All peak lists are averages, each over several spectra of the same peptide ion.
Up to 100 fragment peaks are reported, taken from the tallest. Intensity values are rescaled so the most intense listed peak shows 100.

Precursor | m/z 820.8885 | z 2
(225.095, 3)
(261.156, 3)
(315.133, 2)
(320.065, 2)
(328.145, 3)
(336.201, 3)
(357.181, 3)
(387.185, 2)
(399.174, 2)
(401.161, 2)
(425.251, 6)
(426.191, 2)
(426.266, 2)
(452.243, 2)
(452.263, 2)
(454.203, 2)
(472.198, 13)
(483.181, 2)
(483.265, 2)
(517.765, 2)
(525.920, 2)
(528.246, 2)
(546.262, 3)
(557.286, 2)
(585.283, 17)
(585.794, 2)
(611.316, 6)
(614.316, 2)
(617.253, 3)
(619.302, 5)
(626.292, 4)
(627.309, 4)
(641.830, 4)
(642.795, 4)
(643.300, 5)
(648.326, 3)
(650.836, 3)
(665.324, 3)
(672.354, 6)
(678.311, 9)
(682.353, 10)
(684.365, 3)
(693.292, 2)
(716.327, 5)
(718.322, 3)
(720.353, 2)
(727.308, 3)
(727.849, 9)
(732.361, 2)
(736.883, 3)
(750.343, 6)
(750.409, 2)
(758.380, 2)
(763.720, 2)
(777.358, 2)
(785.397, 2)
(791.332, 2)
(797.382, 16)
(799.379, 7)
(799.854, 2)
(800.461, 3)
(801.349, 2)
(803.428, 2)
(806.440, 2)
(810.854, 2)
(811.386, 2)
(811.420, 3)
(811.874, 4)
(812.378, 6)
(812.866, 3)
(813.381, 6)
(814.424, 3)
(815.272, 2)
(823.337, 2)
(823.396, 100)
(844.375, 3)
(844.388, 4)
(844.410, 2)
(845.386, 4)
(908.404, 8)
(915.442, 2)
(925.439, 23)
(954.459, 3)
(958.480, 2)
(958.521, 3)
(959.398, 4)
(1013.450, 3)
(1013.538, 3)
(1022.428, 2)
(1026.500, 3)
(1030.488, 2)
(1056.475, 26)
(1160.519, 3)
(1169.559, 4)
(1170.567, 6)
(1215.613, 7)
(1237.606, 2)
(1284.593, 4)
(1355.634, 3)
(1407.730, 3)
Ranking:
#1 ADVADLMQDAGEHLR 0.99
Modified residues: none; Formula: C67H109N21O25S; Bond coverage: 10 of 14
Identified fragments: {"b4": 357.181, "internal-DVAD": 401.161, "y3": 425.251, "b5-H2O": 454.203, "b5": 472.198, "a6": 557.286, "b6": 585.283, "y5": 611.316, "y11++": 642.795, "y11++ M+1": 643.300, "y6-NH3": 665.324, "y12++": 678.311, "y6": 682.353, "b7": 716.327, "y13++": 727.849, "y7": 797.382, "parent-H2O++": 811.874, "parent-NH3++": 812.378, "parent-NH3++ M+1": 812.866, "b8": 844.388, "b8 M+1": 845.386, "y8-NH3": 908.404, "y8": 925.439, "b9": 959.398, "y9": 1056.475, "y10": 1169.559, "y11": 1284.593, "y12": 1355.634}

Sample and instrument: Species sampled: Zea mays. Fragmentation = CID.